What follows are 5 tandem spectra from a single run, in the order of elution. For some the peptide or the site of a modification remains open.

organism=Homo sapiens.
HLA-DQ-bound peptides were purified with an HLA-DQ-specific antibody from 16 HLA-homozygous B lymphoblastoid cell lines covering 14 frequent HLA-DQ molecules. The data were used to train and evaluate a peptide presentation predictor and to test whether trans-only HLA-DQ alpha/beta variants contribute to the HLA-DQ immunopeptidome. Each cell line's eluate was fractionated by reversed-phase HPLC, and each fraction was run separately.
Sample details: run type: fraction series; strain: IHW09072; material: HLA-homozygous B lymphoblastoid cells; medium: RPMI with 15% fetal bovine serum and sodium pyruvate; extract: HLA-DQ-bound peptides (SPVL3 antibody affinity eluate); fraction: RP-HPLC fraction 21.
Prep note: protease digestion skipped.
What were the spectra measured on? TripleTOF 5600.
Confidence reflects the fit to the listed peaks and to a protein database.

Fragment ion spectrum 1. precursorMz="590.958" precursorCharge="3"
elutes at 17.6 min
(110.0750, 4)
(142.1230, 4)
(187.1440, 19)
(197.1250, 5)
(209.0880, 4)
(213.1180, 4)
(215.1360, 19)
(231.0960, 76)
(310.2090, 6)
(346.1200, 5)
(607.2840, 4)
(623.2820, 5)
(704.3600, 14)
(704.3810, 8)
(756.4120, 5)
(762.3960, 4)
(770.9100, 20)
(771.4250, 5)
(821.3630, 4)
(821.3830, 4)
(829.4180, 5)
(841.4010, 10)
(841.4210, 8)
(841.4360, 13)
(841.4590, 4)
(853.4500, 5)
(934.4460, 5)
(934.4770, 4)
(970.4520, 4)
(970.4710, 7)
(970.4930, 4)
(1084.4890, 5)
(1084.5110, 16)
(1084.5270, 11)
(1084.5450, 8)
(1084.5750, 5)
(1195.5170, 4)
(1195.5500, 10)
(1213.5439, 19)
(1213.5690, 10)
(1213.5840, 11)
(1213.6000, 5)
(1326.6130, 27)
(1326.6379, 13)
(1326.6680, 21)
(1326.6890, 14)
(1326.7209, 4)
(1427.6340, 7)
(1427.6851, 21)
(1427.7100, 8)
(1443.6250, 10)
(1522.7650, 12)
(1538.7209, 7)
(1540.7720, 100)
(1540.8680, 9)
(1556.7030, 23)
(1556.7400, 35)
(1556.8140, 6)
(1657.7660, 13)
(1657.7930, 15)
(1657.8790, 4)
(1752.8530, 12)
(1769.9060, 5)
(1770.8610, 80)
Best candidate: LTIENEHIRATFDPD (prob. 99%)
Peak assignments: 231.0960 is y(2), 346.1200 is y(3), 821.3830 is y(7), 934.4770 is y(8), 1443.6250 is y(12), 1556.7400 is y(13), 1657.7930 is y(14), 215.1360 is b(2), 1540.7720 is b(13), 1538.7209 is y(13)-H2O, 197.1250 is b(2)-H2O, 310.2090 is b(3)-H2O, 704.3810 is b(12)-H2O^2, 1522.7650 is b(13)-H2O, 187.1440 is a(2), 1770.8610 is precursor

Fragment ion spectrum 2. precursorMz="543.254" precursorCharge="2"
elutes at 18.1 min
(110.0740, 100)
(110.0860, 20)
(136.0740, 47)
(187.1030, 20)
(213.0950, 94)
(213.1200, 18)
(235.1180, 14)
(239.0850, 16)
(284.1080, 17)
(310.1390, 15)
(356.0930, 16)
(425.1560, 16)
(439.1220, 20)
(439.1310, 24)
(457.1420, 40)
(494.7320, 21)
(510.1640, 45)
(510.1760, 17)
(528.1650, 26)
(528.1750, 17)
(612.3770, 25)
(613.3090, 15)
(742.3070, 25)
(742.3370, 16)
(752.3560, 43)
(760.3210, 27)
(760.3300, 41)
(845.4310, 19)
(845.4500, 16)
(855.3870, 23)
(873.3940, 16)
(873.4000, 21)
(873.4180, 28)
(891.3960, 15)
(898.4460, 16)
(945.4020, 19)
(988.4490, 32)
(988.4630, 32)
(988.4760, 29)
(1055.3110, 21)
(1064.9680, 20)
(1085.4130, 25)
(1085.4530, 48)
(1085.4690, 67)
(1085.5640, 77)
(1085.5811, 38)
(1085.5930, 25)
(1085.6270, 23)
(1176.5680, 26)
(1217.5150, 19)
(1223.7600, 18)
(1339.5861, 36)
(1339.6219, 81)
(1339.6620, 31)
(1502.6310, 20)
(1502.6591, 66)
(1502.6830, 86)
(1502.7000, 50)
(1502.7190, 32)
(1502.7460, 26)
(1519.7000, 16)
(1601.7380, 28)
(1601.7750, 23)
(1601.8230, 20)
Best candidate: PPDYWTIHG (prob. 95%)
Peak assignments: 213.0950 is y(2), 613.3090 is y(5), 891.3960 is y(7), 988.4490 is y(8), 494.7320 is y(8)^2, 310.1390 is b(3), 760.3300 is b(6), 873.4180 is b(7), 873.3940 is y(7)-H2O, 742.3070 is b(6)-H2O, 110.0740 is immonium H, 136.0740 is immonium Y

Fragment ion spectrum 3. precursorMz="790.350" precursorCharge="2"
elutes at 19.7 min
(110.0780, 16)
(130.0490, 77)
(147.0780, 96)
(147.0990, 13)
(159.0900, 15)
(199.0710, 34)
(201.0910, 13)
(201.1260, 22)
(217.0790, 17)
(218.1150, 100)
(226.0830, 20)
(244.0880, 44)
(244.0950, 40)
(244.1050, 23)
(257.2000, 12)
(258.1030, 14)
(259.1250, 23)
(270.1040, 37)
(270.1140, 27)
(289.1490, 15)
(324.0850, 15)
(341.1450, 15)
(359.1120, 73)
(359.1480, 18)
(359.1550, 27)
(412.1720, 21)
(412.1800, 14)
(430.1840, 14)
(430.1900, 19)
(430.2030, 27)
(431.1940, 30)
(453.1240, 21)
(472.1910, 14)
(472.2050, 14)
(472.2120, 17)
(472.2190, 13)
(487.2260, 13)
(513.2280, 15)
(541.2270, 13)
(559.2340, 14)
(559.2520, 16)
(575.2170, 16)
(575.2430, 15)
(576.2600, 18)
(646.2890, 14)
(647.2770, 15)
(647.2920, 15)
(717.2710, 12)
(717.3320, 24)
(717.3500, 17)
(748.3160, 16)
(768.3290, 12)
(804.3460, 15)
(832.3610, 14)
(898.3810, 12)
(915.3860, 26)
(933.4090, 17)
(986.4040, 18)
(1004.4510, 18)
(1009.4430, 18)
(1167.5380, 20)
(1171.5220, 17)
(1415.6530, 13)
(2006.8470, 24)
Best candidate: none found

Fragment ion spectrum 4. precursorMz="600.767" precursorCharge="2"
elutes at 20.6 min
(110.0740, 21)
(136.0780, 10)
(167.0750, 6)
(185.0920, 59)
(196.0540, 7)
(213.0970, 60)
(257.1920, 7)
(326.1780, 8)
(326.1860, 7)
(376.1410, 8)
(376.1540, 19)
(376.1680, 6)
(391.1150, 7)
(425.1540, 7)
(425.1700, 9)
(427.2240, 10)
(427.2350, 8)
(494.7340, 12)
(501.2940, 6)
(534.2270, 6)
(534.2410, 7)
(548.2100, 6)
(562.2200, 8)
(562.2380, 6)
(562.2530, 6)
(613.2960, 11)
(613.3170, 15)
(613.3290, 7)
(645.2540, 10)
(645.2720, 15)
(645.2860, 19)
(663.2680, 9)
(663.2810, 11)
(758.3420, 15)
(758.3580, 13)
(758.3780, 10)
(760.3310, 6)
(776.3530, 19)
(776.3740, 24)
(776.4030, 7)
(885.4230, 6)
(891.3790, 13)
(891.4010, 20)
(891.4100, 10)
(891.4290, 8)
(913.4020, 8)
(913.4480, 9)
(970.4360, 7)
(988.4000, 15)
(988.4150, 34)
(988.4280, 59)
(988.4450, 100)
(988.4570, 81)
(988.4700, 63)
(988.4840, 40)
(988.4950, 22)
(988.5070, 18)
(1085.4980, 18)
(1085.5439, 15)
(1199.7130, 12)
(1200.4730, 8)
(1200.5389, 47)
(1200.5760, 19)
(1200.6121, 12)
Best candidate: DPPDYWTIHG (prob. 99%)
Peak assignments: 213.0970 is y(2), 326.1860 is y(3), 427.2350 is y(4), 613.3170 is y(5), 776.3740 is y(6), 891.4010 is y(7), 988.4570 is y(8), 494.7340 is y(8)^2, 1085.4980 is y(9), 425.1700 is b(4), 988.4450 is b(8), 758.3580 is y(6)-H2O, 534.2410 is y(9)-H2O^2, 970.4360 is b(8)-H2O, 185.0920 is a(2), 1200.5389 is precursor, 376.1540 is PDY internal, 663.2810 is PDYWT internal, 760.3310 is PPDYWT internal, 110.0740 is immonium H, 136.0780 is immonium Y

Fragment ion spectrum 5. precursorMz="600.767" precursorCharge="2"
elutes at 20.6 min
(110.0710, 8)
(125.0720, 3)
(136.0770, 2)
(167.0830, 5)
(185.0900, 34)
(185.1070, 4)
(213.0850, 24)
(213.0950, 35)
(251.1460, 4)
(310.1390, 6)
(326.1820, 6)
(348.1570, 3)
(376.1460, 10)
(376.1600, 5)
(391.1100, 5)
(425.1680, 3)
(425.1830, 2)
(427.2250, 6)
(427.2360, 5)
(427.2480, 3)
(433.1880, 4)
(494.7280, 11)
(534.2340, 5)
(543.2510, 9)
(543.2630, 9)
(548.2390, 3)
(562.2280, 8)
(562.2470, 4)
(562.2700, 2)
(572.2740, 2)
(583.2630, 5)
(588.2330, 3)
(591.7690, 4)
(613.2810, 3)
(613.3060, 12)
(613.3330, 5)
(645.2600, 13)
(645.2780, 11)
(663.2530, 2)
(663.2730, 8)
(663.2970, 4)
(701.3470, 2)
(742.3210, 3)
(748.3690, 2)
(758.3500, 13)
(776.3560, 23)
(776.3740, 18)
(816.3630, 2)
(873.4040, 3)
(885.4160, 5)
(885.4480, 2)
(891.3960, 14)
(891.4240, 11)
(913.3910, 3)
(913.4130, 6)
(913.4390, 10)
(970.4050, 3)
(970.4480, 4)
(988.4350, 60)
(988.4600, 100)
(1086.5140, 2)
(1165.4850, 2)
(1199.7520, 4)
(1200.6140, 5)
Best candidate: DPPDYWTIHG (prob. 99%)
Peak assignments: 213.0950 is y(2), 326.1820 is y(3), 427.2250 is y(4), 613.3060 is y(5), 776.3740 is y(6), 891.3960 is y(7), 988.4600 is y(8), 494.7280 is y(8)^2, 543.2510 is y(9)^2, 213.0850 is b(2), 310.1390 is b(3), 425.1680 is b(4), 588.2330 is b(5), 988.4350 is b(8), 758.3500 is y(6)-H2O, 873.4040 is y(7)-H2O, 970.4480 is b(8)-H2O, 185.0900 is a(2), 591.7690 is precursor-H2O^2, 376.1460 is PDY internal, 562.2280 is PDYW internal, 663.2730 is PDYWT internal, 776.3560 is PDYWTI internal, 110.0710 is immonium H, 136.0770 is immonium Y